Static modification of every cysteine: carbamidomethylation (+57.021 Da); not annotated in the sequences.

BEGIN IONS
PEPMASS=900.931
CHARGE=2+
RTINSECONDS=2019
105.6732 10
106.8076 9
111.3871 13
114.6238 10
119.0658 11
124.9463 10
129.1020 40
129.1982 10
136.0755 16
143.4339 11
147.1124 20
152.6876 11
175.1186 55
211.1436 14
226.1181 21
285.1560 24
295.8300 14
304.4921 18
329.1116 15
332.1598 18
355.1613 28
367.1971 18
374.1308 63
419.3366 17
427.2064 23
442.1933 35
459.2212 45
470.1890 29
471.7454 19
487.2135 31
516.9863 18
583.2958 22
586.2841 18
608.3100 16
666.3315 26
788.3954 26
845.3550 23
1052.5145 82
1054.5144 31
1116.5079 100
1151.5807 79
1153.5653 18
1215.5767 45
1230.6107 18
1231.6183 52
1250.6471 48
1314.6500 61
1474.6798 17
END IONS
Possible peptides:
- SDNGIVVGTIDM(ox)GVHDR	confident, 99%
Modified residues: oxidation on M12
Molecular formula: C73H121N23O28S
Calculated mass: 1799.8472 Da
Explained intensity: 59%
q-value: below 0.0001
Order not shown by the fragments: S1-G4, G8-I10, D11-M12, G13-V14, H15-D16
Annotated peaks:
- 175.1186: y1
- 285.1560: internal-NGI
- 374.1308: b4
- 427.2064: y3
- 459.2212: a5
- 470.1890: b5-NH3
- 487.2135: b5
- 583.2958: y5
- 586.2841: b6
- 666.3315: y6-CH4SO
- 845.3550: y7
- 1052.5145: y10-CH4SO
- 1054.5144: b11-NH3
- 1116.5079: y10
- 1151.5807: y11-CH4SO
- 1215.5767: y11
- 1250.6471: y12-CH4SO
- 1314.6500: y12

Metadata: The sample was obtained from Prevotella intermedia ATCC 25611 = DSM 20706. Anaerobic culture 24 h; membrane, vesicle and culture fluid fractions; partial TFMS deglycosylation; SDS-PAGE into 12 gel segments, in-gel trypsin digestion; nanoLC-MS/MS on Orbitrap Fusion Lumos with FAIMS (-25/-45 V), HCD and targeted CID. Recorded for this sample: strain: ATCC 25611; medium: brain-heart infusion and tryptic soy broth with hemin, vitamin K and cysteine; time: 24 h growth. Proteins were digested with trypsin. Analysis was carried out on Orbitrap Fusion Lumos.